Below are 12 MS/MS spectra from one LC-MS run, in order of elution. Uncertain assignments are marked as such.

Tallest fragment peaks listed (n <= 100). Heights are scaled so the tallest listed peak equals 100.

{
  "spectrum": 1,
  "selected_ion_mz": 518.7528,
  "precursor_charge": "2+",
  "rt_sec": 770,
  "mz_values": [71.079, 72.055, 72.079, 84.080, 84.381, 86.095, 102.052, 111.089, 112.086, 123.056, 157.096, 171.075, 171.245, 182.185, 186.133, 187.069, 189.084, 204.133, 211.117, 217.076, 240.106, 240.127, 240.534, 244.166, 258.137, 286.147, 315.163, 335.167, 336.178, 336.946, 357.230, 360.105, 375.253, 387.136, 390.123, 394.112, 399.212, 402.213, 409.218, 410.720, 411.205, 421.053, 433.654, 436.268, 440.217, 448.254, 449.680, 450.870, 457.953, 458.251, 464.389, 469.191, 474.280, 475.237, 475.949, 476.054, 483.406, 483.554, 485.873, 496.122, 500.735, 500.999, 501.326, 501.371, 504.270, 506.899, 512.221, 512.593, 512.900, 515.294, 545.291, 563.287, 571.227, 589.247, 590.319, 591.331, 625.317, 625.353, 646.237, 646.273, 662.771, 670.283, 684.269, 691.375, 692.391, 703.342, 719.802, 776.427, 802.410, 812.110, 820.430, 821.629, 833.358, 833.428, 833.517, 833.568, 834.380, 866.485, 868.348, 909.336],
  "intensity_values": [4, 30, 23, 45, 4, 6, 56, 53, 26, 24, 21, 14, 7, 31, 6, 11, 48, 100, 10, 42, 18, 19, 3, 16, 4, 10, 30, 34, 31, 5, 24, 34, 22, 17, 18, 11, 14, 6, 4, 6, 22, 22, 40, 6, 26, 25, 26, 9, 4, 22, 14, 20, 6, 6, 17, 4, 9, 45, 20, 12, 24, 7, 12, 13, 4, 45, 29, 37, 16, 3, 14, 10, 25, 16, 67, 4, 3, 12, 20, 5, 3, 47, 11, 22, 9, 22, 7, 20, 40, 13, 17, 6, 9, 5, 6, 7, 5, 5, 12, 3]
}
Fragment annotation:
84.080: imm. K-NH3
86.095: imm. L/I
189.084: a2
204.133: y2
410.720: y7++
448.254: y4
475.237: y8++
563.287: y5
571.227: b5-H2O
589.247: b5
691.375: y6
802.410: y7-H2O
820.430: y7
833.358: b7
Likeliest peptide: SEEKDLMGK [99%]
Mass error: +0.4 ppm
Bonds covered: 6 of 8
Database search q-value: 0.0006
Order not fixed by the main ion series: L6-M7, G8-K9

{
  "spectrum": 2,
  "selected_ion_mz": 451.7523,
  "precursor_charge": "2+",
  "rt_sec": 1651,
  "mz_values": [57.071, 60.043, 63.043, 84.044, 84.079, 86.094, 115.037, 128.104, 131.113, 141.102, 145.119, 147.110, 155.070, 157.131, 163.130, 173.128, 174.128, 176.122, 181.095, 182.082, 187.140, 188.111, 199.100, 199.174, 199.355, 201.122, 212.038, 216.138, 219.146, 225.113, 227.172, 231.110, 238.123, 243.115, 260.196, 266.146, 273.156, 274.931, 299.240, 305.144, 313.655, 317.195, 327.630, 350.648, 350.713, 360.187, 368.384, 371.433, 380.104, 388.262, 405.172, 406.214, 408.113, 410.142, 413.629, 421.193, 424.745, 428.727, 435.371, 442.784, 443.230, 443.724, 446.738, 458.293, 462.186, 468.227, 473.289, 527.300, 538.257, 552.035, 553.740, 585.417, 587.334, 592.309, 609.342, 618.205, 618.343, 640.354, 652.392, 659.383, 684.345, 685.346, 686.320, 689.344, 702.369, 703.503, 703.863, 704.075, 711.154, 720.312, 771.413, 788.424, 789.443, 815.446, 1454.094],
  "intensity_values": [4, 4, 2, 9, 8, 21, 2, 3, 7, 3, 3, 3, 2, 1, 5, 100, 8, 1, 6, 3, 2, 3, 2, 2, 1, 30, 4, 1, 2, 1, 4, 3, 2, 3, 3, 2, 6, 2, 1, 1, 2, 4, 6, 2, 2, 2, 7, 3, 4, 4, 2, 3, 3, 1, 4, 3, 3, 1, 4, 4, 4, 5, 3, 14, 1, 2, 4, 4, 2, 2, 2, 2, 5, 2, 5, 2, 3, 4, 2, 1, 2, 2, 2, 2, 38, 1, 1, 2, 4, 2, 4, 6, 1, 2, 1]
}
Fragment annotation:
84.044: imm. E-H2O
84.079: imm. K-NH3
86.094: imm. L/I
147.110: y1
173.128: a2
201.122: b2
260.196: y2
443.230: prec-NH3++
458.293: y4
587.334: y5
684.345: y6-H2O
685.346: y6-NH3
702.369: y6
815.446: y7
Likeliest peptide: SIDEPTLK [90%]
Mass error: +15.9 ppm
Bonds covered: 6 of 7
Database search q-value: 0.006
Order not fixed by the main ion series: P5-T6

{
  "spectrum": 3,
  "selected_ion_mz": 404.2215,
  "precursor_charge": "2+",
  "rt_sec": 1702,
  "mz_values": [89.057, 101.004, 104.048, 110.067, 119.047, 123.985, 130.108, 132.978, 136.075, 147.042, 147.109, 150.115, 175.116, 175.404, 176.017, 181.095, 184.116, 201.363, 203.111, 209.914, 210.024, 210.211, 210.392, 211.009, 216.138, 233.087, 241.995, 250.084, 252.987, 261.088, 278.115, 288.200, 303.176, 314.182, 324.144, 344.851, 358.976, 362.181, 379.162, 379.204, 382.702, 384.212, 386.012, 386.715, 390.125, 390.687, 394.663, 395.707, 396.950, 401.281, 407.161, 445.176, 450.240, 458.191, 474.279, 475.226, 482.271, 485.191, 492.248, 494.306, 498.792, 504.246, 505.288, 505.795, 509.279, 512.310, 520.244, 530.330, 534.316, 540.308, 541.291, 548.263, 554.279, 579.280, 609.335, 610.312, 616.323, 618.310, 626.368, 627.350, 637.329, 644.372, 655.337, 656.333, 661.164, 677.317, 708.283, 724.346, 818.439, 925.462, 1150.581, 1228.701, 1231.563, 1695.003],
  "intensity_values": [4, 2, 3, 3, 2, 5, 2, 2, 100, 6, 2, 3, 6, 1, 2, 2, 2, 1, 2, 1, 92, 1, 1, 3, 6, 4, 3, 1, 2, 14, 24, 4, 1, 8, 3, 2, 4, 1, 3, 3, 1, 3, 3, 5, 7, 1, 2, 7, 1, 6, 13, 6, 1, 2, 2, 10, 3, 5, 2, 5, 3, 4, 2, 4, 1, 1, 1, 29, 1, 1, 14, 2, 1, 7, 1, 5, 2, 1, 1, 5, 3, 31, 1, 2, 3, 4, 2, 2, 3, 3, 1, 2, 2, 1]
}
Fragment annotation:
136.075: imm. Y
175.116: y1
278.115: b3
288.200: y2
379.162: a4
395.707: prec-NH3++
401.281: y3
407.161: b4
492.248: a5
512.310: y4-H2O
520.244: b5
530.330: y4
Likeliest peptide: GYGEIIR [50%]; alternatively YGGEIIR [30%]

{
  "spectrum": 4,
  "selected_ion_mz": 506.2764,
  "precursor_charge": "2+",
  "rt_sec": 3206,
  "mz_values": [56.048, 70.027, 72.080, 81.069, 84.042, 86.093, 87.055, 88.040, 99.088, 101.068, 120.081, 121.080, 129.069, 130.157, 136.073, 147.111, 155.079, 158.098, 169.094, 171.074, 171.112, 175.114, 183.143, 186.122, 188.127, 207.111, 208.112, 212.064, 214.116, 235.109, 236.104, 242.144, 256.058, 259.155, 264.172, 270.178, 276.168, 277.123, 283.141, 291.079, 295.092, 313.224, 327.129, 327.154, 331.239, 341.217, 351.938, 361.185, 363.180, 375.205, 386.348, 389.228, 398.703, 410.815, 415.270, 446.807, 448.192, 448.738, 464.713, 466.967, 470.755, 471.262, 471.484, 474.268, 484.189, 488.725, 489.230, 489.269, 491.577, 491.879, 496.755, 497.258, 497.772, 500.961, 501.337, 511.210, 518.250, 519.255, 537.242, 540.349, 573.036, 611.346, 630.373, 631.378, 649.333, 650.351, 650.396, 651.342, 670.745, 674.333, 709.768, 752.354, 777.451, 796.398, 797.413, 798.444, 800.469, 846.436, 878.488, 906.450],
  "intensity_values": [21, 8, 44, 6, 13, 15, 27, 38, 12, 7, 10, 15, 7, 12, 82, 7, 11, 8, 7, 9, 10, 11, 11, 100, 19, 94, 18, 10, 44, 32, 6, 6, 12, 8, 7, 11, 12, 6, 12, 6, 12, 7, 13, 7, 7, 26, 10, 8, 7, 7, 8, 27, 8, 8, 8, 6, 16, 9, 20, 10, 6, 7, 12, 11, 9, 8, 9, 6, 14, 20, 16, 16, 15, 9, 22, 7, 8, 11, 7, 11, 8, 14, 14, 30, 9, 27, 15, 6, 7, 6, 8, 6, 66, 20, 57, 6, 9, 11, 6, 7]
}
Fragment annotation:
72.080: imm. V
84.042: imm. E-H2O
86.093: imm. L/I
120.081: imm. F
136.073: imm. Y
147.111: y1
207.111: a2
235.109: b2
331.239: y3
389.228: y7++
470.755: y8++
471.262: y8++ isotope
497.772: prec-NH3++
501.337: y5
511.210: b4
630.373: y6
752.354: b7
777.451: y7
Likeliest peptide: AYFEAVALK [90%]
Mass error: -5.4 ppm
Bonds covered: 7 of 8
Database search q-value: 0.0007
Order not fixed by the main ion series: A5-V6

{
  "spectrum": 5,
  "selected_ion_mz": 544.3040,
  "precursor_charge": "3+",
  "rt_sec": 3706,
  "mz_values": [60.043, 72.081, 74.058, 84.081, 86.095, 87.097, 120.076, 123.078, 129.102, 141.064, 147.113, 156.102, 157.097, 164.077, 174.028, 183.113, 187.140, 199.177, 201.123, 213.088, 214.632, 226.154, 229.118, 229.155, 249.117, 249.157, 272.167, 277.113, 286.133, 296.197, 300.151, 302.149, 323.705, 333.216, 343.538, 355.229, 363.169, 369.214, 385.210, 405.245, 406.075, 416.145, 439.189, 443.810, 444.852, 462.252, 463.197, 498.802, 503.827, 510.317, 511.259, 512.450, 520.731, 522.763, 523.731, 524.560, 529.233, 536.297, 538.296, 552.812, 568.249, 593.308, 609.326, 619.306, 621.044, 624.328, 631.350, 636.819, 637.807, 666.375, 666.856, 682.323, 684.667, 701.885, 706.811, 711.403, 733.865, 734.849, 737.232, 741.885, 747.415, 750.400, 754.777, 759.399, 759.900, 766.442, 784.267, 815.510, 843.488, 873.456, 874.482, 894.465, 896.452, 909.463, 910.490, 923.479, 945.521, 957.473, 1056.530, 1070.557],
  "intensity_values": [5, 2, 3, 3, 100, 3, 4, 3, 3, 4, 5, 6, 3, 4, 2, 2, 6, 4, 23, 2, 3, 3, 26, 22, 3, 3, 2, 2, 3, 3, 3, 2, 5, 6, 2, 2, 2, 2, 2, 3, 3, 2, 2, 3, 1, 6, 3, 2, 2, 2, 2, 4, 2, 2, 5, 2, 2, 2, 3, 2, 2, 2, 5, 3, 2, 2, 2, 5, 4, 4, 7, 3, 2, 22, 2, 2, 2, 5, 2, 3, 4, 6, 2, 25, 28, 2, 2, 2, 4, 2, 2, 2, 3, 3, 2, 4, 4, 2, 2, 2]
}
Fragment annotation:
60.043: imm. S
72.081: imm. V
84.081: imm. K-NH3
86.095: imm. L/I
87.097: imm. L/I isotope
129.102: y1-H2O
147.113: y1
201.123: a2
229.118: b2
229.155: y2-NH3
300.151: b3
333.216: y3
369.214: b7++
462.252: y4
538.296: prec-H2O+++
609.326: y5
666.375: y12++
701.885: y13++
750.400: y14-H2O++
759.399: y14++
759.900: y14++ isotope
894.465: y8
923.479: b9
Likeliest peptide: IDAARPIGEVFESVK [90%]
Mass error: +10.7 ppm
Bonds covered: 9 of 14
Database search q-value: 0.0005
Order not fixed by the main ion series: A4-I7, G8-E9, S13-V14

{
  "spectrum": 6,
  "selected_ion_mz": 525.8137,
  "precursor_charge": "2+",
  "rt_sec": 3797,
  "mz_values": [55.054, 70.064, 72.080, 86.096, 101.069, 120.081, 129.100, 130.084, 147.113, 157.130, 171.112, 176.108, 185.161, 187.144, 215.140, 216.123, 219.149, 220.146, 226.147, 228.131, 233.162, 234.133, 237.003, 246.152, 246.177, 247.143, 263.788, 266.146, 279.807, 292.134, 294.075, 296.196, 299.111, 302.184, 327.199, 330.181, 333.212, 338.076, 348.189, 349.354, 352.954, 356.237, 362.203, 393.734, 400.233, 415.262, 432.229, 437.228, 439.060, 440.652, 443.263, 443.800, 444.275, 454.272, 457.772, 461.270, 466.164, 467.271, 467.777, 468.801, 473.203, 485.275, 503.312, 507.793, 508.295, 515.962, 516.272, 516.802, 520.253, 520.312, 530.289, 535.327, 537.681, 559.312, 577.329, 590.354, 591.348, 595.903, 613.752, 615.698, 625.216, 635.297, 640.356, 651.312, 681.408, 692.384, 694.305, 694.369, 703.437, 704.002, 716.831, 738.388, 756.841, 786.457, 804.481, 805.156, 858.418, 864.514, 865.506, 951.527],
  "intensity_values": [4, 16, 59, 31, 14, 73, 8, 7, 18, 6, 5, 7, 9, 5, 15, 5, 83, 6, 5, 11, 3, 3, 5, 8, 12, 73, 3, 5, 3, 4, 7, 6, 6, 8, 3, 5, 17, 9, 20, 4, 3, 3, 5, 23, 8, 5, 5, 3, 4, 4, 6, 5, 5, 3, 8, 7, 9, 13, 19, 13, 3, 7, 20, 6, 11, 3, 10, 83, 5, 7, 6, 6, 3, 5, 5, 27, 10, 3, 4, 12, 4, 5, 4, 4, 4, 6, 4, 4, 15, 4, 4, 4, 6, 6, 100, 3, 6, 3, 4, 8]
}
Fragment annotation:
72.080: imm. V
86.096: imm. L/I
120.081: imm. F
129.100: y1-H2O
130.084: y1-NH3
147.113: y1
171.112: internal GL
187.144: internal TL-CO
215.140: internal TL
219.149: a2
246.177: y2
247.143: b2
330.181: b3-H2O
333.212: y3
348.189: b3
362.203: internal FTL
393.734: y8-H2O++
443.263: b4-H2O
461.270: b4
467.271: y9-H2O++
503.312: y5
516.802: prec-H2O++
530.289: b5-H2O
590.354: y6
703.437: y7
786.457: y8-H2O
804.481: y8
Likeliest peptide: VFTLSGLSVK [99%]
Mass error: +0.7 ppm
Bonds covered: 7 of 9
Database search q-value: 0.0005
Order not fixed by the main ion series: V1-F2, G6-L7

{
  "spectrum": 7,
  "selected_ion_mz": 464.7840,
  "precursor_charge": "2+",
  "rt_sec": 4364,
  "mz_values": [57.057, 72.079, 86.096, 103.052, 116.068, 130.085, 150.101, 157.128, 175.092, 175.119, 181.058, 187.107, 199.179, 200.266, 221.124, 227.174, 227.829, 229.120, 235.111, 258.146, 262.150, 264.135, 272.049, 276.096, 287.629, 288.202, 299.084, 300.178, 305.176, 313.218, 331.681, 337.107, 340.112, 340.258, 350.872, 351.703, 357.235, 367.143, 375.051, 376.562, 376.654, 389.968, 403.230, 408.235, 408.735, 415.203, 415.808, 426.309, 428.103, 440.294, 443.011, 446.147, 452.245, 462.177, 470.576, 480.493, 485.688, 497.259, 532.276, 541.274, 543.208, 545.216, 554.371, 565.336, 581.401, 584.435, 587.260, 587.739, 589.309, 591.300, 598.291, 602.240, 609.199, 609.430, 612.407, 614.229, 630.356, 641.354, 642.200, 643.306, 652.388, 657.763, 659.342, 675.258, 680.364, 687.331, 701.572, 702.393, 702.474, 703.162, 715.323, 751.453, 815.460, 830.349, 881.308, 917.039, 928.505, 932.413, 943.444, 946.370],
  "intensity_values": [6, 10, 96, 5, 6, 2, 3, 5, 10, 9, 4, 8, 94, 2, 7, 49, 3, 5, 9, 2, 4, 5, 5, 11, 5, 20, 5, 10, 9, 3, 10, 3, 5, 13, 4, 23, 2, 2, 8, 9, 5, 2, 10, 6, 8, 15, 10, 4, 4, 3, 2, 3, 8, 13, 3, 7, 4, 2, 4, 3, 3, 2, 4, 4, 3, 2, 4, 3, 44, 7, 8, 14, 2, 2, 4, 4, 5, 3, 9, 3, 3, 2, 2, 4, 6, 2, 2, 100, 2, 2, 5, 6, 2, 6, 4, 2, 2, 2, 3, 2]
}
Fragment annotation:
86.096: imm. L/I
175.119: y1
199.179: a2
227.174: b2
229.120: internal DL
288.202: y2
340.258: b3
351.703: y5++
403.230: y3
408.235: y6++
589.309: y4
641.354: b5
702.393: y5
Likeliest peptide: LIIWDLR [50%]; alternatively LLLWDLR [50%]

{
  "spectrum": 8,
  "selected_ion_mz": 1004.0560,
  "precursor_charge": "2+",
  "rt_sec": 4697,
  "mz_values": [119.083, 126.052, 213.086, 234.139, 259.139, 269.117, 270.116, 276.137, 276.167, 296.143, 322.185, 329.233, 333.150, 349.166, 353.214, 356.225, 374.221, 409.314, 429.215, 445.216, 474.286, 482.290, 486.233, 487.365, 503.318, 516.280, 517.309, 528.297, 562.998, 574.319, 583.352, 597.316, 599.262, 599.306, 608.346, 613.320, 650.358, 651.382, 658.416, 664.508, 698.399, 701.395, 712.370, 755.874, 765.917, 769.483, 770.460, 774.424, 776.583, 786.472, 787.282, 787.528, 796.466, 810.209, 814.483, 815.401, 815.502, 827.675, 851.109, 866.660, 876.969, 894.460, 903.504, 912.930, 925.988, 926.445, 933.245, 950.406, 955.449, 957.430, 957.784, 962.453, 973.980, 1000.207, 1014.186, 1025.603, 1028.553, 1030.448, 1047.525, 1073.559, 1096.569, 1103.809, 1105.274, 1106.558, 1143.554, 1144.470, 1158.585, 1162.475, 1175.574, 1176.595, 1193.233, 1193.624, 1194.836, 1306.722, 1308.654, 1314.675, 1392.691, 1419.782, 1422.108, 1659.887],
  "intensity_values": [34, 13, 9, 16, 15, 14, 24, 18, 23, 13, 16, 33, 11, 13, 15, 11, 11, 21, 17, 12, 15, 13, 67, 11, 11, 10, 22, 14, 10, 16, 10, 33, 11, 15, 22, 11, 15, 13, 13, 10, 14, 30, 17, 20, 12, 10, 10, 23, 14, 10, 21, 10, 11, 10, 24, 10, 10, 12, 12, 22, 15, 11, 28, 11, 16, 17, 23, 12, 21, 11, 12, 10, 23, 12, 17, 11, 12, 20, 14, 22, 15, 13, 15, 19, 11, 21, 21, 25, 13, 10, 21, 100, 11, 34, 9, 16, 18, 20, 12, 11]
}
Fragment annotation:
349.166: y3
486.233: y4
597.316: y11++
599.306: y5
701.395: b7
765.917: y14-NH3++
774.424: y14++
796.466: b8-H2O
814.483: b8
1096.569: y10
1176.595: y11-NH3
1193.624: y11
1306.722: y12
1419.782: y13
Likeliest peptide: GVVGFQLLPNGNIVLHDSK [90%]
Mass error: +1.3 ppm
Bonds covered: 8 of 18
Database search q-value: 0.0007
Order not fixed by the main ion series: G1-F5, N10-V14, D17-K19

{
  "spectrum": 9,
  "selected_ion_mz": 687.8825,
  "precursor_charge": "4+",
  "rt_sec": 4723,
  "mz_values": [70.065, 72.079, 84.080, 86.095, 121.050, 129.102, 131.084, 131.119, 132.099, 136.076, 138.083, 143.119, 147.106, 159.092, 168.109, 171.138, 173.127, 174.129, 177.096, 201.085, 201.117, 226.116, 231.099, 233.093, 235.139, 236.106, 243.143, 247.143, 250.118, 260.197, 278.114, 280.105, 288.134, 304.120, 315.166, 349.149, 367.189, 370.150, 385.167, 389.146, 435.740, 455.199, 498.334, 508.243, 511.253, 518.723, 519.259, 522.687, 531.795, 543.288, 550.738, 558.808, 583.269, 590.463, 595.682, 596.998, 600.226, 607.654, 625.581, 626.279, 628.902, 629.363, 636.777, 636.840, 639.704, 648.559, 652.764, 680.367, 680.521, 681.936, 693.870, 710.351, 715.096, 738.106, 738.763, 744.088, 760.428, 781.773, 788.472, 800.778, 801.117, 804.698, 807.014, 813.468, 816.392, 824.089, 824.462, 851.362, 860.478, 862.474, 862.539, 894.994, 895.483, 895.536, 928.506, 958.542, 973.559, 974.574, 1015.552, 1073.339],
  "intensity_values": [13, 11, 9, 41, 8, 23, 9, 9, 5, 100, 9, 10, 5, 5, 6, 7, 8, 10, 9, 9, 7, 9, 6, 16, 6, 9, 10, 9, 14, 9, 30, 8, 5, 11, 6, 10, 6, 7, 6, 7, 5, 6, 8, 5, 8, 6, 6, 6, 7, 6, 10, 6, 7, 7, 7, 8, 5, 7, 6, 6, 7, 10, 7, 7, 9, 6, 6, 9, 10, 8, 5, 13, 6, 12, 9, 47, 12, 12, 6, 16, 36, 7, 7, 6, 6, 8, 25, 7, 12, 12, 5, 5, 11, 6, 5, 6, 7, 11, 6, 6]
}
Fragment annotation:
70.065: imm. P
84.080: imm. K-NH3
86.095: imm. L/I
129.102: y1-H2O
136.076: imm. Y
250.118: a2
260.197: y2
278.114: b2
315.166: internal SLN
349.149: b3
389.146: b4-NH3
519.259: b5
744.088: y21+++
781.773: y22+++
788.472: y15++
800.778: y23+++
801.117: y23+++ isotope
816.392: b8-NH3
824.462: y24+++
860.478: y8
862.474: y25+++
958.542: y18++
973.559: y9
1015.552: y19++
Likeliest peptide: YNAGISLNKPDFSAALLLTDKGQALK [90%]
Mass error: +5.5 ppm
Bonds covered: 11 of 25
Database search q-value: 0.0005
Order not fixed by the main ion series: S6-L7, K9-D11, F12-L17, T19-A24, L25-K26

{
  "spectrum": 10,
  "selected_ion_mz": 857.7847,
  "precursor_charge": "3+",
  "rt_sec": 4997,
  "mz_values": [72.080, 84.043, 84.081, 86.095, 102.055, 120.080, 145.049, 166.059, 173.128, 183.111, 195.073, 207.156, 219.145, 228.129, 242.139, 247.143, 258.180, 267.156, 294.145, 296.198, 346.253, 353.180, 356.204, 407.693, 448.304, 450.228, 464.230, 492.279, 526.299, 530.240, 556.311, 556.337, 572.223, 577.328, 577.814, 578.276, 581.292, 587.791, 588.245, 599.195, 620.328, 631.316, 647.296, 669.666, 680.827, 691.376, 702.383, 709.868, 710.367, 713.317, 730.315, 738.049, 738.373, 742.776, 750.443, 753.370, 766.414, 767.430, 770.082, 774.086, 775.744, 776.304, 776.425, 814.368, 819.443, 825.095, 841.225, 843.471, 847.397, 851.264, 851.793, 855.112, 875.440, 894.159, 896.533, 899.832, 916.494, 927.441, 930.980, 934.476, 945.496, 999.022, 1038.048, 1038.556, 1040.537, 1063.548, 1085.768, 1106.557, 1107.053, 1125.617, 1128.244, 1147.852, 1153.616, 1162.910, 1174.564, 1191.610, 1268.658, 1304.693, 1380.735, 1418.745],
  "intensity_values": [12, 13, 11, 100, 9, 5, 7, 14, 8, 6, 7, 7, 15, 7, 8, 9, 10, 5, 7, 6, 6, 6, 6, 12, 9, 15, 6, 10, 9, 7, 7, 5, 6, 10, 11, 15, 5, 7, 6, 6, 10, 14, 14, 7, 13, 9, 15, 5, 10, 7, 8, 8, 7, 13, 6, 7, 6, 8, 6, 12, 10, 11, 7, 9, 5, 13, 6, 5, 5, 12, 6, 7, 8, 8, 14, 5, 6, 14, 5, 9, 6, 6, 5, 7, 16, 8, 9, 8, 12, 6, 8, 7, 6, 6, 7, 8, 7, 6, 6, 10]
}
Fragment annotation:
72.080: imm. V
84.043: imm. E-H2O
84.081: imm. K-NH3
86.095: imm. L/I
102.055: imm. E
120.080: imm. F
219.145: a2
247.143: b2
258.180: y2-NH3
407.693: b7++
464.230: b8++
587.791: y10-NH3++
709.868: y12++
738.049: y19+++
766.414: y13++
775.744: y20+++
814.368: b7
819.443: b14++
851.793: prec-H2O+++
916.494: y8-H2O
927.441: b8
1038.048: y18++
1038.556: y18++ isotope
1040.537: b9
1063.548: y9
1106.557: y19++
1107.053: y19++ isotope
1153.616: b10
1174.564: y10-NH3
1191.610: y10
1304.693: y11
1380.735: b12
1418.745: y12
Likeliest peptide: VFLHSDDLLLNLQEMNLETAKK [99%]
Mass error: -3.6 ppm
Bonds covered: 11 of 21
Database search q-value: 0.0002
Order not fixed by the main ion series: V1-F2, S5-D7, M15-K22

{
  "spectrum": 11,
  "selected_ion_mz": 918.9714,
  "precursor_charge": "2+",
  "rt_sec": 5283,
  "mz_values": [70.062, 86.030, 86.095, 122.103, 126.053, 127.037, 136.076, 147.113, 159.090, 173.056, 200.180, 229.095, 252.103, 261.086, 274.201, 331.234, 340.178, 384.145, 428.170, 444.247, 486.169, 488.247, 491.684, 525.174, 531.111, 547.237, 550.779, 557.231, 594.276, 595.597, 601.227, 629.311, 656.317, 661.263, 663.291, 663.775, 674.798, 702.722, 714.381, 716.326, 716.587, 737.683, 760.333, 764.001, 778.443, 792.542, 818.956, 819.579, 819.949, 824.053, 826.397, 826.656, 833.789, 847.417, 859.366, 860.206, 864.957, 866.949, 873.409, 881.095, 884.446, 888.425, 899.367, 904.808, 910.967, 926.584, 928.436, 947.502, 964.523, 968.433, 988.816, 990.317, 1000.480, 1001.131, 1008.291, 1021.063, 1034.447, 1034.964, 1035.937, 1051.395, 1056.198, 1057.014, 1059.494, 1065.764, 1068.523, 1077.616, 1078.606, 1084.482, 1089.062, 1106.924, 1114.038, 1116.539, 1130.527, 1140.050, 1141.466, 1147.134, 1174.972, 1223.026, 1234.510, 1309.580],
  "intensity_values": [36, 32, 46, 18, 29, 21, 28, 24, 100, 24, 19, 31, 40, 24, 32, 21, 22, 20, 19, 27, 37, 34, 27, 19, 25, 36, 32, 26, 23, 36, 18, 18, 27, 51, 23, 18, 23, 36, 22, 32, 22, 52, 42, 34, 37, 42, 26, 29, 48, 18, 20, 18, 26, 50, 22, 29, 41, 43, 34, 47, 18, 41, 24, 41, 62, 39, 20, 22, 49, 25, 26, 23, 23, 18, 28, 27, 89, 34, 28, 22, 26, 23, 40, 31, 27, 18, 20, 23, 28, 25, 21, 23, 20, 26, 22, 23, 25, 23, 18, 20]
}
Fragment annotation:
70.062: imm. P
86.095: imm. L/I
136.076: imm. Y
147.113: y1
159.090: imm. W
331.234: y3
547.237: b6
661.263: b7
714.381: y12++
760.333: b8
778.443: y7
819.949: y15++
873.409: b9
947.502: y8-NH3
964.523: y8
1059.494: b10
1077.616: y9
1116.539: b11
Likeliest peptide: (pyro)-QSPGGHNVIWGLYNALK [99%]
Mass error: -2.0 ppm
Bonds covered: 10 of 16
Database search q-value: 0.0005
Order not fixed by the main ion series: Q1-S2, P3-G5, L12-N14, A15-L16

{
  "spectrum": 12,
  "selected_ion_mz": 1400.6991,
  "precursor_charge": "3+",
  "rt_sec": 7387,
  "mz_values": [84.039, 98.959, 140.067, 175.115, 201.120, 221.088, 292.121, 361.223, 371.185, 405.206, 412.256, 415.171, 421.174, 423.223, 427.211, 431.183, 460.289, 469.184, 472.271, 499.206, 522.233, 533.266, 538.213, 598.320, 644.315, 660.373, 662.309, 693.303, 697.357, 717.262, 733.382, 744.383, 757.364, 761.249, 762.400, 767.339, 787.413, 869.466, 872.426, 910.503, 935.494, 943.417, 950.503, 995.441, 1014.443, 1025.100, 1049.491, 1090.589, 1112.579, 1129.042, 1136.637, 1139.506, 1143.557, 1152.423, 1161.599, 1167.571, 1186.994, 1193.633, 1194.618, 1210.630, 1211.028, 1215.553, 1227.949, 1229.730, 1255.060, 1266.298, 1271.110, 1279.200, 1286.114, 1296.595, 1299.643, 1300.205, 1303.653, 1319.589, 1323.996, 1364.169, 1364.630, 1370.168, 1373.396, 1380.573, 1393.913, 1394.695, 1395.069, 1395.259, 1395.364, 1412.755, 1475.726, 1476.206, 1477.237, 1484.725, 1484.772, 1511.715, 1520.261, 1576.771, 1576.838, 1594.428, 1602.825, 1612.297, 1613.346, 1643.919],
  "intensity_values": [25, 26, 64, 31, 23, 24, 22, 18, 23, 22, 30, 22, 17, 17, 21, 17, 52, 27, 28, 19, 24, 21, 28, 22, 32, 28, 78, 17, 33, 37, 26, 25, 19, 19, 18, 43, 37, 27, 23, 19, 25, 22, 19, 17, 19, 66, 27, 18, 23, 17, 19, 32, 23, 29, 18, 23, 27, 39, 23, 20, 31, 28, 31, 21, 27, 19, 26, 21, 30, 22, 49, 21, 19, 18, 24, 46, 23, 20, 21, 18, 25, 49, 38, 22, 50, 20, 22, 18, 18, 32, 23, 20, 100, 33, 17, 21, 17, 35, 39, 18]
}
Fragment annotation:
221.088: b2
361.223: y3
405.206: b4
460.289: y4
533.266: b5
644.315: b6-H2O
660.373: y6
662.309: b6
872.426: b8-H2O
910.503: y8
1112.579: y20++
1143.557: b11-H2O
1161.599: b11
1193.633: y11
1271.110: y23++
1299.643: y24++
1303.653: y36+++
1364.169: y25++
1394.695: prec-H2O+++
1475.726: y27-H2O++
1476.206: y27-NH3++
1484.725: y27++
1511.715: y28-NH3++
1520.261: y28++
1576.771: y29++
1602.825: b15
1612.297: y30++
Likeliest peptide: YGAIQEVESAIAQLEGTTDENLMLTETVGPEHIAEVVSR [90%]
Mass error: +4.2 ppm
Bonds covered: 18 of 38
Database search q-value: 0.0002
Order not fixed by the main ion series: Y1-G2, V7-S9, Q13-L14, T17-D19, E20-V28, G29-E31, H32-I33, A34-E35, V37-R39

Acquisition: Sample species: Morus alba. Sample details: material: suspension culture cells; extract: total protein, phenol extraction, tryptic digest; time: 24 h. Proteins were subjected to digestion with trypsin. Fragmentation was carried out by CID, with 6550 iFunnel Q-TOF LC/MS as the instrument.